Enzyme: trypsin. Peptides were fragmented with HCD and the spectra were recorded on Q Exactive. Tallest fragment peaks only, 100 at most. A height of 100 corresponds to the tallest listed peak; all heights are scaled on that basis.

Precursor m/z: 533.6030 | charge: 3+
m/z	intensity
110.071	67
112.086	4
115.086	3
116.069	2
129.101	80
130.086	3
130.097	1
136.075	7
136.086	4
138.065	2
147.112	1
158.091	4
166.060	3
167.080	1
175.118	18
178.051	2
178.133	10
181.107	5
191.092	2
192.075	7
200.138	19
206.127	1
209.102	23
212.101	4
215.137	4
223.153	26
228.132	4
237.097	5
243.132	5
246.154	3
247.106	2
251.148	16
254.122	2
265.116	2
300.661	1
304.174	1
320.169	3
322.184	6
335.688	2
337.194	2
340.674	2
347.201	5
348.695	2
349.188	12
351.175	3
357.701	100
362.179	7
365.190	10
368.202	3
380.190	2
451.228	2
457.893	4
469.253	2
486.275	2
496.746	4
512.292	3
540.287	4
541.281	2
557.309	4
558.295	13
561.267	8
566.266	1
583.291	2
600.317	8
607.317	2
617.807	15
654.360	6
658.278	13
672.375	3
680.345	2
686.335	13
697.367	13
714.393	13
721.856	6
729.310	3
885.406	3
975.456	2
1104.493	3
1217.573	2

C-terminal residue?
Residue: arginine (R).

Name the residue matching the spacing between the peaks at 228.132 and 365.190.
The step is 137.058; histidine (H) has residue mass 137.059 and matches it.

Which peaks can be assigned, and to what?
  357.701 y6²⁺
  129.101 a1
  110.071 imm H
  223.153 int(HI-CO)
  209.102 int(AH)
  200.138 a2
  175.118 y1
  251.148 int(HI)
  617.807 y10²⁺
  686.335 y11²⁺
  697.367 y6-NH3
  714.393 y6
  349.188 y6-NH3²⁺
  365.190 b3
  600.317 y5-NH3
  561.267 y9²⁺
  136.075 imm Y
  362.179 int(HIE-H2O)
  721.856 y12²⁺
  322.184 int(AHI)
  181.107 int(AH-CO)
  243.132 int(IE)
  347.201 y3
  112.086 imm R-NH3
  457.893 y11³⁺
  540.287 int(PNRTA)
  212.101 int(PN)
  228.132 b2
  496.746 y8²⁺
  158.091 y1-NH3
  215.137 int(IE-CO)
  246.154 y2
  368.202 int(PNR)
  1104.493 y9-NH3
  885.406 b7
  380.190 int(HIE)
  607.317 b5
  348.695 y6-H2O²⁺
  486.275 y4-NH3
  337.194 a3
  451.228 int(AHIE)
  975.456 y8-NH3
  1217.573 y10-NH3
  300.661 y5-NH3²⁺

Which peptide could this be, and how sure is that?
(cam)-VAHIEYDPNRTAR
P(correct): 85%
Other candidates: something unlisted (15%)